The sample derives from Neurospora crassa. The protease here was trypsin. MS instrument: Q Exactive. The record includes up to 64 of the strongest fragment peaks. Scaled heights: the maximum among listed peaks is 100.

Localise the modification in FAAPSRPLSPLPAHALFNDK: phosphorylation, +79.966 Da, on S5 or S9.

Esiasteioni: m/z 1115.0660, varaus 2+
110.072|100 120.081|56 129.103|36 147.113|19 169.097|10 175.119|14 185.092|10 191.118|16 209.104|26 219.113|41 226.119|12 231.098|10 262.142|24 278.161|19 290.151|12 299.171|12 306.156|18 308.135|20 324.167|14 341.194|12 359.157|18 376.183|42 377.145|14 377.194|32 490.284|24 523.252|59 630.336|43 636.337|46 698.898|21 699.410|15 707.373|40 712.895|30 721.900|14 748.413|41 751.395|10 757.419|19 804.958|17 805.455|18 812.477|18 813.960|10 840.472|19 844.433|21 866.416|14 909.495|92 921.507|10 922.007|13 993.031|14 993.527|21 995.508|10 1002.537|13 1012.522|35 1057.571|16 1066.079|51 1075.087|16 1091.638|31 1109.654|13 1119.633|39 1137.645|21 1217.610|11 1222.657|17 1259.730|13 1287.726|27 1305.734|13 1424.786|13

Site = S9; peptide = FAAPSRPLS[Phospho]PLPAHALFNDK. With the modification on S9 there is a fit to b6 at 630.336 and b8 at 840.472; with it on S5 there is not.

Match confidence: secure, 99%
Fragment matches: 147.113 [y1], 262.142 [y2], 376.183 [y3], 523.252 [y4], 636.337 [y5], 707.373 [y6], 844.433 [y7], 1012.522 [y9], 1222.657 [y11], 219.113 [b2], 290.151 [b3], 630.336 [b6], 840.472 [b8], 1217.610 [b11], 129.103 [y1-H2O], 359.157 [y3-NH3], 921.507 [y17-H3PO4^2], 909.495 [b9-H3PO4], 1119.633 [b11-H3PO4], 1287.726 [b13-H3PO4], 1424.786 [b14-H3PO4], 712.895 [b14-H3PO4^2], 748.413 [b15-H3PO4^2], 804.958 [b16-H3PO4^2], 993.031 [b19-H3PO4^2], 191.118 [a2], 812.477 [a8], 1066.079 [prec-H3PO4^2], 169.097 [internal AP], 185.092 [internal PS], 209.104 [internal AH], 306.156 [internal PAH], 341.194 [internal PSR], 377.145 [internal FND], 377.194 [internal PAHA], 110.072 [immonium H], 120.081 [immonium F], 805.455 [b16-H3PO4^2 iso1], 922.007 [y17-H3PO4^2 iso1], 993.527 [b19-H3PO4^2 iso1]